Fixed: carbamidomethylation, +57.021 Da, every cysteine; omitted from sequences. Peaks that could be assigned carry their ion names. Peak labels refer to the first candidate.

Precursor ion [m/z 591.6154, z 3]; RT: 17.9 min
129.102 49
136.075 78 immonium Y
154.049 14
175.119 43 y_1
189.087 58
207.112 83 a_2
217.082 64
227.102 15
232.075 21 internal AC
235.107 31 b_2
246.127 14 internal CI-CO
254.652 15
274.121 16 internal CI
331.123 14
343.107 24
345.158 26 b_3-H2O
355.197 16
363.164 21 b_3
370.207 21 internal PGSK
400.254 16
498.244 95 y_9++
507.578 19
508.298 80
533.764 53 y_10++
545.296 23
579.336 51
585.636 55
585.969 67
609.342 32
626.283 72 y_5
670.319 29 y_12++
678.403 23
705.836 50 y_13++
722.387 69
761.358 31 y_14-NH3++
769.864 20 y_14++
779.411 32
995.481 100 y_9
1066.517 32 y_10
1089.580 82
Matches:
1. AYQACIAPGSKPGHCR 90%
Mods: only the fixed ones
Calculated monoisotopic mass: 1771.8246 Da
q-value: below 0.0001
Protein's organism: Nasonia vitripennis
Observed mass: 1771.824 Da
Likely co-fragmented peptide: SENPEKPGQEVAPVHR, charge 3, m/z 591.97; its peaks: b_2 217.082, b_3 331.123, y_4 508.298, y_5 579.336, y_6 678.403, y_10 1089.580

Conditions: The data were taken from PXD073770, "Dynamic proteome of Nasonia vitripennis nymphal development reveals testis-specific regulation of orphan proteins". The sample material stems from Nasonia vitripennis. Proteins were subjected to digestion with trypsin. Instrument | Q Exactive HF.